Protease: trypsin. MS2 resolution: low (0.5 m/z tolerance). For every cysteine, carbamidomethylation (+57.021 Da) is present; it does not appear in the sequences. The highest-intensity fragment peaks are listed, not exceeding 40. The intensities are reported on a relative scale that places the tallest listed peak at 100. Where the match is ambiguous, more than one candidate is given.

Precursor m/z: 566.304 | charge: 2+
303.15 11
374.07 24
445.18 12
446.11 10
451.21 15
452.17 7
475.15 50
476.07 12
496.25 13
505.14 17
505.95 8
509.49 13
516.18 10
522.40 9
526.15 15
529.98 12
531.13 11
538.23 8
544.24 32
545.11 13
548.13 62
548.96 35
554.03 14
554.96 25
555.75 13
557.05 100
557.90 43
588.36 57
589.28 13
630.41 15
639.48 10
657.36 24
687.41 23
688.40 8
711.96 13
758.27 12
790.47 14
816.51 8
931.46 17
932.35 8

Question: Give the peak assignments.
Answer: 303.15: y2 | 374.07: y3 | 445.18: b4 | 475.15: y4 | 476.07: y4 isotope | 526.15: b5-H2O | 544.24: b5 | 545.11: b5 isotope | 557.05: precursor-H2O++ | 588.36: y5 | 589.28: y5 isotope | 657.36: b6 | 687.41: y6 | 688.40: y6 isotope | 758.27: b7 | 816.51: y7 | 931.46: y8 | 932.35: y8 isotope

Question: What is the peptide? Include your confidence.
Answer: {"LSDEVLTAQR": "very high, 99%"}